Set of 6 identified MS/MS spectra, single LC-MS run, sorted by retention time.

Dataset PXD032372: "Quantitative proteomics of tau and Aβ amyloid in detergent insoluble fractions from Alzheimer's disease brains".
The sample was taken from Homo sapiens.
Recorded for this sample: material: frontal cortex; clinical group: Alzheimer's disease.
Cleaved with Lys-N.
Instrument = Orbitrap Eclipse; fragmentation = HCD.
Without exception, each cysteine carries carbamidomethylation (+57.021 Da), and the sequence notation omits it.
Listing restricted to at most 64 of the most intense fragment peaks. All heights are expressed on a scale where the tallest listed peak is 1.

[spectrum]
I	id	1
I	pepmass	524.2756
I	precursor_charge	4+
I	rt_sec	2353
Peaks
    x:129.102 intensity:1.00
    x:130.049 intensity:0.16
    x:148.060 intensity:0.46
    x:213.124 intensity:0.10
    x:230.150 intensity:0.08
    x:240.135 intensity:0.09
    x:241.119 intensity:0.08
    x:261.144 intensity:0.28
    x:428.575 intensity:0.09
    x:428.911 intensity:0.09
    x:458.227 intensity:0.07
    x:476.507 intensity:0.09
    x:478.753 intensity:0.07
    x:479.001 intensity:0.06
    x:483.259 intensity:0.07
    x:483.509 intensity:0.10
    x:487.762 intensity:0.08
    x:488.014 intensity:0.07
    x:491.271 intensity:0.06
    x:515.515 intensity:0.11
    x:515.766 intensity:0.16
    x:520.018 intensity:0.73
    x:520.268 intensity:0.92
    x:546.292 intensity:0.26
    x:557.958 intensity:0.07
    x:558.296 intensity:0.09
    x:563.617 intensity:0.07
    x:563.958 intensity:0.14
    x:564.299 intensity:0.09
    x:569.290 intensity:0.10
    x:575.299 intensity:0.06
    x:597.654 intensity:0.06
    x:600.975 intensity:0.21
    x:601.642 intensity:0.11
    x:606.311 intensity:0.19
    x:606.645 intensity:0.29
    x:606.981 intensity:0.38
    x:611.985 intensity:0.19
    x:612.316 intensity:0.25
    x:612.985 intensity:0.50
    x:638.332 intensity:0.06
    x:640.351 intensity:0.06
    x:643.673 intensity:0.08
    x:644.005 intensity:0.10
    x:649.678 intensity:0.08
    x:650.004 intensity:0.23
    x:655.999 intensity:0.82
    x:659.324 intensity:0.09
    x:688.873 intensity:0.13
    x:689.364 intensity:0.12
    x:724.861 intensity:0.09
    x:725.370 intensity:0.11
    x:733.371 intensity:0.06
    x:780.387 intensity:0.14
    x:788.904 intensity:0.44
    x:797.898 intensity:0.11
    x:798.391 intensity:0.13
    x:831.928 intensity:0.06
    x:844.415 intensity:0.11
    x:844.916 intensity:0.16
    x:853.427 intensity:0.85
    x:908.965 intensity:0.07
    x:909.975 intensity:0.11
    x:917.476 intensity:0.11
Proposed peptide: KEAETRAEFAERSVTKLE (prob. 0.90)
Modified residues: none; Elemental formula: C89H148N26O32; From protein: Tropomyosin alpha-1 chain (TPM1, P09493)
Ions assigned: 148.060 -> y1, 261.144 -> y2, 546.292 -> y14^3, 612.985 -> y16^3, 655.999 -> y17^3, 458.227 -> b4, 853.427 -> b15^2, 569.290 -> b15^3, 917.476 -> b16^2, 611.985 -> b16^3, 649.678 -> b17^3, 130.049 -> y1-H2O, 909.975 -> y16-H2O^2, 240.135 -> b2-H2O, 241.119 -> b2-NH3, 844.415 -> b15-H2O^2, 844.916 -> b15-NH3^2, 908.965 -> b16-NH3^2, 230.150 -> a2, 520.018 -> parent-NH3^4, 520.268 -> parent-NH3^4 iso1, 612.316 -> b16^3 iso1

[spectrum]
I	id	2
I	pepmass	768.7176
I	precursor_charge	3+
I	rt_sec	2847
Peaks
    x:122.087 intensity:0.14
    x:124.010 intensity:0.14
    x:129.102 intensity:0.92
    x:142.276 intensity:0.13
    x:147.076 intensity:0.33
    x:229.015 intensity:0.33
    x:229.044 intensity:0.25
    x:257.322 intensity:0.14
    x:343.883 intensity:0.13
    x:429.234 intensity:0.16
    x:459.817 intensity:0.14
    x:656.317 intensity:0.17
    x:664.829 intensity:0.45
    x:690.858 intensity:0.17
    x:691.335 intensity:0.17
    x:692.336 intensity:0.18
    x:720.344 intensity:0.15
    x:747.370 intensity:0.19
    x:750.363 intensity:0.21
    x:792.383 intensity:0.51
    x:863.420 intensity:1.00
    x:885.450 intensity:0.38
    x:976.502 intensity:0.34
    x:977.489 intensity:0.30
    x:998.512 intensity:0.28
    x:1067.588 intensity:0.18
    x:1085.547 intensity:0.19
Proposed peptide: KATQQAEQLSNELATERSTAQ (prob. 0.90)
Modified residues: none; Elemental formula: C93H158N30O38; From protein: Myosin-11 (MYH11, P35749)
Ions assigned: 147.076 -> y1, 691.335 -> y6, 792.383 -> y7, 863.420 -> y8, 976.502 -> y9, 885.450 -> b8, 998.512 -> b9, 1085.547 -> b10, 664.829 -> b12^2, 656.317 -> b12-NH3^2

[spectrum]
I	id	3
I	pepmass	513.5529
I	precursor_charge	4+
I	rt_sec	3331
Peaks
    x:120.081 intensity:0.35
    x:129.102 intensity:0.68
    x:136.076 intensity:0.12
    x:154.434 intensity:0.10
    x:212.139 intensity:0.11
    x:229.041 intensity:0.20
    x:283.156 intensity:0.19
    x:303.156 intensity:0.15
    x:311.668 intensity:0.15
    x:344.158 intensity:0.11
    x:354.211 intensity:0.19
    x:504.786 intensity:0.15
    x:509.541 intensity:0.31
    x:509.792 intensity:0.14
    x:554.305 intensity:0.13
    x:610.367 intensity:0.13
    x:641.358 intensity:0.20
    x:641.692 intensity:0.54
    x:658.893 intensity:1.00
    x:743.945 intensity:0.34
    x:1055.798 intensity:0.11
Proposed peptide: KLEGHGLPANLPRRLVPPS (prob. 0.90)
Modified residues: none; Elemental formula: C92H155N29O24; From protein: EH domain-containing protein 2 (EHD2, Q9NZN4)
Ions assigned: 610.367 -> y11^2, 658.893 -> y12^2, 743.945 -> y14^2, 641.692 -> y18^3, 283.156 -> b5^2, 311.668 -> b6^2, 303.156 -> b6-NH3^2

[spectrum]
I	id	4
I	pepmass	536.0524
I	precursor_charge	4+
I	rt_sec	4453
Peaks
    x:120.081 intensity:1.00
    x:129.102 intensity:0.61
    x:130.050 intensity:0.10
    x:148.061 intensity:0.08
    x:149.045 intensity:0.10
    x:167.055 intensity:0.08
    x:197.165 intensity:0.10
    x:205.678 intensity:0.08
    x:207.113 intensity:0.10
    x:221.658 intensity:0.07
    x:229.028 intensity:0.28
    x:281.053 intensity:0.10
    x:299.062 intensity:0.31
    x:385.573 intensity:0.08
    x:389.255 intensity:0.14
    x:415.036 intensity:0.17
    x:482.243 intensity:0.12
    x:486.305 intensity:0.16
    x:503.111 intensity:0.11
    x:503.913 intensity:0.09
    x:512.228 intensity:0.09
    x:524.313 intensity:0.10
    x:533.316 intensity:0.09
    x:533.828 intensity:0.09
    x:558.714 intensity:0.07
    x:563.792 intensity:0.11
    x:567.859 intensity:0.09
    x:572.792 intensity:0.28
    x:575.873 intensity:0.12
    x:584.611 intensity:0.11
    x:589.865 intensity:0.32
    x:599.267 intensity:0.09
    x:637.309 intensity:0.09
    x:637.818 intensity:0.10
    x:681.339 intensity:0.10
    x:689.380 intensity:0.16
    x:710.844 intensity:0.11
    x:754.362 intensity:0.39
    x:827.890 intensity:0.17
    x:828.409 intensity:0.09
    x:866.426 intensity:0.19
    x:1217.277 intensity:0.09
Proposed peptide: KVALEGLRPTIPPGISPHVC (prob. 0.90)
Modified residues: only the fixed ones; Elemental formula: C96H161N27O26S; From protein: Scaffold protein ILK (ILK, Q13418)
Ions assigned: 512.228 -> y4, 599.267 -> y5, 866.426 -> y8, 482.243 -> y9^2, 533.316 -> b10^2, 589.865 -> b11^2, 524.313 -> b5-NH3

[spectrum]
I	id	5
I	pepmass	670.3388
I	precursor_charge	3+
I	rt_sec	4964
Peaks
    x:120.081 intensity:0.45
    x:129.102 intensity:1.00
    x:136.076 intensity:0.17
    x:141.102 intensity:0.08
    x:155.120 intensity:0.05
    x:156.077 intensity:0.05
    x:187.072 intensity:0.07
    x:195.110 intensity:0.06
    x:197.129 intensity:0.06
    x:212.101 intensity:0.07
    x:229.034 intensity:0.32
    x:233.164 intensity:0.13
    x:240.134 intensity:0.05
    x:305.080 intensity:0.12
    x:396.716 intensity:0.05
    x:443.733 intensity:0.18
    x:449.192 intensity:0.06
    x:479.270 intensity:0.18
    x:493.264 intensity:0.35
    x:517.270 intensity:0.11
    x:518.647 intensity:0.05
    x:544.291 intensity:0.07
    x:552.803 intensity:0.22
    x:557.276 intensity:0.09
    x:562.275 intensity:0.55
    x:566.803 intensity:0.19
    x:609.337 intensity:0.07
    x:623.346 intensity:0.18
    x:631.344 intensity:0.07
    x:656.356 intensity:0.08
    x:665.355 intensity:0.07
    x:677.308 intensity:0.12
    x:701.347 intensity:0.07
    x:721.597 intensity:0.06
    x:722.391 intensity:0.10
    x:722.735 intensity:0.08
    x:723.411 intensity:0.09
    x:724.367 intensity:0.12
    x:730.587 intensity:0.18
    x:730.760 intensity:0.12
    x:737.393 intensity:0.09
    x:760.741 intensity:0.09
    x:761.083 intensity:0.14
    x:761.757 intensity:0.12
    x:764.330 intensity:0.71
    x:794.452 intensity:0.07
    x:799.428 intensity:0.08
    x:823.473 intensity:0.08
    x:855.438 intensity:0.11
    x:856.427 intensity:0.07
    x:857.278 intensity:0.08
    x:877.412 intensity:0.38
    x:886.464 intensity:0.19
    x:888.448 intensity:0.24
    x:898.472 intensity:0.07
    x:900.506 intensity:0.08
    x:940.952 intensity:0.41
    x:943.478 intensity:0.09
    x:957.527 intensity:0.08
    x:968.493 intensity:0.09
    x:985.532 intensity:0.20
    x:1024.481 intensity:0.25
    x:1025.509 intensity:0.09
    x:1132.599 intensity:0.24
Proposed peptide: KGDGMRGLAVFISDIRNC (prob. 0.90)
Modified residues: only the fixed ones; Elemental formula: C84H141N27O26S2
Ions assigned: 449.192 -> y3, 562.275 -> y4, 677.308 -> y5, 764.330 -> y6, 877.412 -> y7, 1024.481 -> y8, 940.952 -> y17^2, 886.464 -> b9, 443.733 -> b9^2, 985.532 -> b10, 493.264 -> b10^2, 1132.599 -> b11, 566.803 -> b11^2, 623.346 -> b12^2, 724.367 -> b14^2, 968.493 -> b10-NH3, 957.527 -> a10, 120.081 -> F immonium

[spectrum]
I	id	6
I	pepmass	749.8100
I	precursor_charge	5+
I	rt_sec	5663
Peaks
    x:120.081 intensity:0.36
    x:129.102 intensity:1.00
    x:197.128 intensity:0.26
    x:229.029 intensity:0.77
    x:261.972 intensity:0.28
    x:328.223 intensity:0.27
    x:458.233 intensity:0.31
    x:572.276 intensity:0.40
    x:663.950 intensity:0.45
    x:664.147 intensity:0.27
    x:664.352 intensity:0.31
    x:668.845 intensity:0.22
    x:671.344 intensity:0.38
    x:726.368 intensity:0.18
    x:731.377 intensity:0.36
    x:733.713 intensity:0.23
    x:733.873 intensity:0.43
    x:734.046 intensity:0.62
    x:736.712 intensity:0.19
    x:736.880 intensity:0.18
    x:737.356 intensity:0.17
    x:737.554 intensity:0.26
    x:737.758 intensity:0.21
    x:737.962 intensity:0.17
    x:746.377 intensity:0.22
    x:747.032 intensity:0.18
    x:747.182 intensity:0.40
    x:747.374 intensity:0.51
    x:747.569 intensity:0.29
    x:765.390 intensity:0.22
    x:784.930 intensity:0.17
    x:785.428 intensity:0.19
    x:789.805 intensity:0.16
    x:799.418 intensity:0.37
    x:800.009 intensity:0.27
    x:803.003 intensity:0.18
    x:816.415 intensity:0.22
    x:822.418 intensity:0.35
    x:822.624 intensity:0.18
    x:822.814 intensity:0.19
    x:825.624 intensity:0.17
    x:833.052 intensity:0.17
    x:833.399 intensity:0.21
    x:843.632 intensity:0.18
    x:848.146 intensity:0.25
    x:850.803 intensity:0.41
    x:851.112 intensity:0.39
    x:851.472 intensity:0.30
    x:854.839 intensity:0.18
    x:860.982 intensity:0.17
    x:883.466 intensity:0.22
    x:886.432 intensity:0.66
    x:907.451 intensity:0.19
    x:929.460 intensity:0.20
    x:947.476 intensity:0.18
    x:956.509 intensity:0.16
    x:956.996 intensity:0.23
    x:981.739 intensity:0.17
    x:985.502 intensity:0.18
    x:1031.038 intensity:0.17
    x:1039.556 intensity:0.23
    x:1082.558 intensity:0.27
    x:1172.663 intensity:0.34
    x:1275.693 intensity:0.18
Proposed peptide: KAIAKGVGIISEGNETVEDIAARLNIPVSQVNPRDA (prob. 0.90)
Modified residues: none; Elemental formula: C161H274N48O54
Ions assigned: 458.233 -> y4, 572.276 -> y5, 671.344 -> y6, 799.418 -> y7, 886.432 -> y8, 985.502 -> y9, 1082.558 -> y10, 860.982 -> y16^2, 1039.556 -> y19^2, 784.930 -> b16^2, 956.509 -> b19^2, 1275.693 -> b25^2, 850.803 -> b25^3, 1031.038 -> y19-NH3^2, 785.428 -> b16^2 iso1